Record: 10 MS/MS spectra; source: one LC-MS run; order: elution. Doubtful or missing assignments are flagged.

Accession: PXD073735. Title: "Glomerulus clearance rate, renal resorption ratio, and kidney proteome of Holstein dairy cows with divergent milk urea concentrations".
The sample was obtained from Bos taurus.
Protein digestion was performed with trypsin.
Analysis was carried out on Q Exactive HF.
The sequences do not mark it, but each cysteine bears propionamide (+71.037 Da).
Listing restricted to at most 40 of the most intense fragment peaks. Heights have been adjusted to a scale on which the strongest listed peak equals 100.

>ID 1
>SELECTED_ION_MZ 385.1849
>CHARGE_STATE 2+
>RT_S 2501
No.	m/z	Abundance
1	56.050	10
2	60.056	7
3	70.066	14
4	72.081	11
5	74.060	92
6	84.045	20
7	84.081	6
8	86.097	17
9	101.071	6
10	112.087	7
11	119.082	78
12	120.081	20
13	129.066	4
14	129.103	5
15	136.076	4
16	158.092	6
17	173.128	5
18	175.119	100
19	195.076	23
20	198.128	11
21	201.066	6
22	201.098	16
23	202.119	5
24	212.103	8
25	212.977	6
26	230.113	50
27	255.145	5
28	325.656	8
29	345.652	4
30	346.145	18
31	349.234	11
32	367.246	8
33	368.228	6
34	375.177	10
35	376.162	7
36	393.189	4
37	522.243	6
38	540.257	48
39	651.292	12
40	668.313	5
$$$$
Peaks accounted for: no ion series assigned
Suggested sequence: no confident match

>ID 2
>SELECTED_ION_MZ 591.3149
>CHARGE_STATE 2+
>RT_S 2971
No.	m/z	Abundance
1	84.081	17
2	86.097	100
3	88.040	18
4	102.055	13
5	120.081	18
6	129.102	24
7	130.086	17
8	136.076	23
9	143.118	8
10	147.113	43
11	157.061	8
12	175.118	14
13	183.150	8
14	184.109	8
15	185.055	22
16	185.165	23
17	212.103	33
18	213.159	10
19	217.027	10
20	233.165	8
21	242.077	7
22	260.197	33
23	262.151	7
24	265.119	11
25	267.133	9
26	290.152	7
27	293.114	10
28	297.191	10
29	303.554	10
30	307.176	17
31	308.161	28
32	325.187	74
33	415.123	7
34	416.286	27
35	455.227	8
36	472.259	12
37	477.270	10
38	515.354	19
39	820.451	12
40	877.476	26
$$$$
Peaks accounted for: no ion series assigned
Suggested sequence: unidentified

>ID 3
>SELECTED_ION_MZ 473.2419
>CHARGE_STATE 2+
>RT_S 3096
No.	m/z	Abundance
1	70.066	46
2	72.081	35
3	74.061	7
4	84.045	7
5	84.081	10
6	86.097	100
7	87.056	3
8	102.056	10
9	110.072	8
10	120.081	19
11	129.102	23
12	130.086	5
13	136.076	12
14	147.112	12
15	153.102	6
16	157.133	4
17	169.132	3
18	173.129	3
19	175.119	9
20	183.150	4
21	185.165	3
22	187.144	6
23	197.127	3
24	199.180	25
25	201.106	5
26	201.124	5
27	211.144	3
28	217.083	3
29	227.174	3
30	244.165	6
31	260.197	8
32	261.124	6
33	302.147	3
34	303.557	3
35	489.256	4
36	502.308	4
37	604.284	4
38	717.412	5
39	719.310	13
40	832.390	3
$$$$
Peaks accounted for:
m/z 84.045: imm(Q-NH3)
m/z 86.097: imm(L/I)
m/z 175.119: y1
m/z 199.180: a2
m/z 227.174: b2
m/z 489.256: y3
m/z 604.284: y4
m/z 719.310: y5
m/z 832.390: y6
Suggested sequence: LLDDWQR [85%]
PTMs: none
Error: -2.5 ppm
Cleavages seen: 5 of 6
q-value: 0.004

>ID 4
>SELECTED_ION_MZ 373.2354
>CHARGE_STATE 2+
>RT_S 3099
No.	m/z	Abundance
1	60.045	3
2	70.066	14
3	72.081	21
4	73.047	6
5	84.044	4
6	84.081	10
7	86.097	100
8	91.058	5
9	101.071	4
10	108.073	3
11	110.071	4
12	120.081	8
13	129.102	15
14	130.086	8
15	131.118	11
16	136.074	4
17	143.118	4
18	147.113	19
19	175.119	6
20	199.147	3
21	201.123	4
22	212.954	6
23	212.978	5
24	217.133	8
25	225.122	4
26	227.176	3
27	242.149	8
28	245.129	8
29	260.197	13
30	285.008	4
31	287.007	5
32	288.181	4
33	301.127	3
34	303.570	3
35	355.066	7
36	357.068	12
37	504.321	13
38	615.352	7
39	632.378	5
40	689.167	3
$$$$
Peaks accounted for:
m/z 70.066: imm(P)
m/z 84.081: imm(K-NH3)
m/z 86.097: imm(L/I)
m/z 120.081: imm(F)
m/z 129.102: y1-H2O
m/z 130.086: y1-NH3
m/z 147.113: y1
m/z 217.133: internal PF-CO
m/z 242.149: b3
m/z 245.129: internal PF
m/z 260.197: y2
m/z 504.321: y4
m/z 615.352: y6-NH3
m/z 632.378: y6
Suggested sequence: LAGPFLK [65%]

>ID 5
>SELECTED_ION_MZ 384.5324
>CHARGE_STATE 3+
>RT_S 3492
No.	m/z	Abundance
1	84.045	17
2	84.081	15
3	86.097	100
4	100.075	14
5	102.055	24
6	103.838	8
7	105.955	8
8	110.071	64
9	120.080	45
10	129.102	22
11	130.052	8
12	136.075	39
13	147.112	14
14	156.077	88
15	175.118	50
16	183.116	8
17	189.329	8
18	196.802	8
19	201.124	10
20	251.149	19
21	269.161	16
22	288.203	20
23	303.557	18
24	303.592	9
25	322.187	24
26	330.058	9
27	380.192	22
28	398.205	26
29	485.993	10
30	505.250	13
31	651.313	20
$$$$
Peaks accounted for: no ion series assigned
Suggested sequence: unknown

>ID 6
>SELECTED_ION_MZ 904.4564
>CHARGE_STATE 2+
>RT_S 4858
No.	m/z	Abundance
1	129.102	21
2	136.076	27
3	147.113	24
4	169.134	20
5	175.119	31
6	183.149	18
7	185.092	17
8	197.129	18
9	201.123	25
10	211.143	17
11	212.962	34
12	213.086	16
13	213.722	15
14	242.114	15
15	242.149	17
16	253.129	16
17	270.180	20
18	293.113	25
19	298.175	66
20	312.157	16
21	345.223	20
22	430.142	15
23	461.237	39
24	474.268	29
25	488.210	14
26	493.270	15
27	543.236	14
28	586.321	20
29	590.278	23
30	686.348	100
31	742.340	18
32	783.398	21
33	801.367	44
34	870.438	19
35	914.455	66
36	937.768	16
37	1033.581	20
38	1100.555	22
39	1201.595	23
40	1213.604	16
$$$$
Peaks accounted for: no ion series assigned
Suggested sequence: none found

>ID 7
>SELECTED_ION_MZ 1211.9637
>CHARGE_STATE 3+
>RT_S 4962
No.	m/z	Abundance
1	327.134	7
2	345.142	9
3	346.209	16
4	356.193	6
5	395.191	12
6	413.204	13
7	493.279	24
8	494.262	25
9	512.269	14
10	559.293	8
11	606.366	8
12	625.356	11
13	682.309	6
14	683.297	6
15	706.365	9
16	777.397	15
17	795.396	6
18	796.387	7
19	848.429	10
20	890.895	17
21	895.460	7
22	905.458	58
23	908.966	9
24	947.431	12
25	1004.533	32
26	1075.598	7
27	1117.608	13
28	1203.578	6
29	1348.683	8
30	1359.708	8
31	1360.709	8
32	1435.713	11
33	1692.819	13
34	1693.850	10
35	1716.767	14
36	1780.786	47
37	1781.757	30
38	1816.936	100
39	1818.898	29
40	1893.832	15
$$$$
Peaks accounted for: no ion series assigned
Suggested sequence: unidentified

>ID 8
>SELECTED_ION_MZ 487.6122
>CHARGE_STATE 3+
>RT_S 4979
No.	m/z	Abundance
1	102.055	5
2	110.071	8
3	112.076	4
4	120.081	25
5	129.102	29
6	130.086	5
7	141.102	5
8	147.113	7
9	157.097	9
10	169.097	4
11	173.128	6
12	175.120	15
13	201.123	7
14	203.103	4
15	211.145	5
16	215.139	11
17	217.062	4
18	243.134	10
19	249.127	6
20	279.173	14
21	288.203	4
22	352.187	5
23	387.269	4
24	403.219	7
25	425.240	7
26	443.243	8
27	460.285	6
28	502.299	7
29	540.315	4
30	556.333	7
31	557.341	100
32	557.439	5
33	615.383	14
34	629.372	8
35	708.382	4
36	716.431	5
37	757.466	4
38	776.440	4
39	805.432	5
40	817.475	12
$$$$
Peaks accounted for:
m/z 102.055: imm(E)
m/z 173.128: internal SI-CO
m/z 175.120: y1
m/z 201.123: internal SI
m/z 211.145: internal LP
m/z 215.139: a2
m/z 243.134: b2
m/z 279.173: y5++
m/z 425.240: b4-H2O
m/z 443.243: b4
m/z 460.285: y4
m/z 540.315: y5-NH3
m/z 556.333: b5
m/z 557.341: y5
m/z 757.466: y7
Suggested sequence: IESILM[+15.9949]SLPLTAR via the M+1 peak [90%]
PTMs: oxidation on M6
Cleavages seen: 7 of 12

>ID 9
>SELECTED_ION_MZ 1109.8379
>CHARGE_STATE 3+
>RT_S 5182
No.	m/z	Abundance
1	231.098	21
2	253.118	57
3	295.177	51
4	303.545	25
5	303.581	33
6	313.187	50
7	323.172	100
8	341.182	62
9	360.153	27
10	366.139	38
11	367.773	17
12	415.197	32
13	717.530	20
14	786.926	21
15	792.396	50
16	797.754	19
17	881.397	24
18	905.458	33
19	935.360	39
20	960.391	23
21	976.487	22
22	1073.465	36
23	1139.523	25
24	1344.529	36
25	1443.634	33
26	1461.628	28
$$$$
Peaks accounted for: no ion series assigned
Suggested sequence: not identified

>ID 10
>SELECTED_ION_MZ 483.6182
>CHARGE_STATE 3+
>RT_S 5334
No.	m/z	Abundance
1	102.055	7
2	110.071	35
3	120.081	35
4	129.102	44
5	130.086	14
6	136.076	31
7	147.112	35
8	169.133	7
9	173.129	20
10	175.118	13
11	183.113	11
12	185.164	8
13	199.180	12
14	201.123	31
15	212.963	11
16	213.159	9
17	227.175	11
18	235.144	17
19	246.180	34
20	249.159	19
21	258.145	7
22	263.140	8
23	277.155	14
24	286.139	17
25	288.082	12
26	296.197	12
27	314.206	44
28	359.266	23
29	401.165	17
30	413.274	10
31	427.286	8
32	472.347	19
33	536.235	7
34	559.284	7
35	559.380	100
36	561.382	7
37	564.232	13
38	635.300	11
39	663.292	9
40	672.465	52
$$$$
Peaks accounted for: no ion series assigned
Suggested sequence: not identified